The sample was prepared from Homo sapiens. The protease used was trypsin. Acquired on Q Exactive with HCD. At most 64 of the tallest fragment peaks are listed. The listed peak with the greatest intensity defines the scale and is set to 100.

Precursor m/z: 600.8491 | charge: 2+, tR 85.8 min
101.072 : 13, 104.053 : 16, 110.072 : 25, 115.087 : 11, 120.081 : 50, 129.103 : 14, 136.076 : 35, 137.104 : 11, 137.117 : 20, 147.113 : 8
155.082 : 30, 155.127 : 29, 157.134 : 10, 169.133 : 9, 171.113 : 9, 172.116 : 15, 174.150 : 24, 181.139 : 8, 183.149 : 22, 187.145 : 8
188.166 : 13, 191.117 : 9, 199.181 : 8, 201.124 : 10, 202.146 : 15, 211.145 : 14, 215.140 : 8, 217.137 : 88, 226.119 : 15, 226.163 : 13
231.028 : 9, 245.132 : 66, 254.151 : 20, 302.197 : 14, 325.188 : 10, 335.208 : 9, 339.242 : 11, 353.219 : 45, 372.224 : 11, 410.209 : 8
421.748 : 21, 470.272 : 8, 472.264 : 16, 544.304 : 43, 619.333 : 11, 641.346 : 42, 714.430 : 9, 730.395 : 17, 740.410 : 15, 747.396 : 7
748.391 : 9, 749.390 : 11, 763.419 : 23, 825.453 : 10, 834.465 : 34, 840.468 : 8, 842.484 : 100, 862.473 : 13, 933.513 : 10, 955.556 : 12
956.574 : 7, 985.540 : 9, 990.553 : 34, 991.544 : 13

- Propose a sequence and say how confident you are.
  LPGVAGQYLFK(+8)
Estimated probability: 99%

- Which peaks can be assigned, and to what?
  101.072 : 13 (immonium Q), 104.053 : 16 (unknown), 110.072 : 25 (unknown), 115.087 : 11 (unknown), 120.081 : 50 (immonium F), 129.103 : 14 (unknown), 136.076 : 35 (immonium Y), 137.104 : 11 (unknown), 137.117 : 20 (y_1-H2O), 147.113 : 8 (unknown)
155.082 : 30 (unknown), 155.127 : 29 (y_1), 157.134 : 10 (unknown), 169.133 : 9 (unknown), 171.113 : 9 (unknown), 172.116 : 15 (unknown), 174.150 : 24 (unknown), 181.139 : 8 (unknown), 183.149 : 22 (a_2), 187.145 : 8 (unknown)
188.166 : 13 (unknown), 191.117 : 9 (unknown), 199.181 : 8 (unknown), 201.124 : 10 (unknown), 202.146 : 15 (unknown), 211.145 : 14 (b_2), 215.140 : 8 (unknown), 217.137 : 88 (unknown), 226.119 : 15 (unknown), 226.163 : 13 (unknown)
231.028 : 9 (unknown), 245.132 : 66 (unknown), 254.151 : 20 (int(PGV)), 302.197 : 14 (y_2), 325.188 : 10 (int(PGVA)), 335.208 : 9 (unknown), 339.242 : 11 (unknown), 353.219 : 45 (unknown), 372.224 : 11 (unknown), 410.209 : 8 (unknown)
421.748 : 21 (unknown), 470.272 : 8 (unknown), 472.264 : 16 (unknown), 544.304 : 43 (y_10^2), 619.333 : 11 (unknown), 641.346 : 42 (unknown), 714.430 : 9 (unknown), 730.395 : 17 (unknown), 740.410 : 15 (unknown), 747.396 : 7 (unknown)
748.391 : 9 (unknown), 749.390 : 11 (unknown), 763.419 : 23 (y_6), 825.453 : 10 (unknown), 834.465 : 34 (y_7), 840.468 : 8 (unknown), 842.484 : 100 (unknown), 862.473 : 13 (unknown), 933.513 : 10 (y_8), 955.556 : 12 (unknown)
956.574 : 7 (unknown), 985.540 : 9 (unknown), 990.553 : 34 (y_9), 991.544 : 13 (unknown)

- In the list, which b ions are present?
  b2.

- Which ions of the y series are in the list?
  y1, y2, y6, y7, y8, y9 and y10.